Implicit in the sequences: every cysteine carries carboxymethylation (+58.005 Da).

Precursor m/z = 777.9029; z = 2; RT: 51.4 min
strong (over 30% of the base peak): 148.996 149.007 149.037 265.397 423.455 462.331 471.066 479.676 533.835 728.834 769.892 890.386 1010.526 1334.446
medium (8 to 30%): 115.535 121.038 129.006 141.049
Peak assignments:
| m/z | ion |
|---|---|
| 890.39 | y7+ |
| 1010.53 | b10+ |
Call: RGLGAPLTEDQQNR [60%]; or none of these [40%]
Neutral mass: 1553.791 Da

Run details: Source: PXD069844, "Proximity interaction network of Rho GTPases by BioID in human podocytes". The sample is from Homo sapiens. Conditions of this sample: material: immortalized podocytes, streptavidin pulldown; treatment: BioID bait Rac1; genotype: nucleotide-free mutant. The proteins had been digested by trypsin. Instrument = Orbitrap Fusion.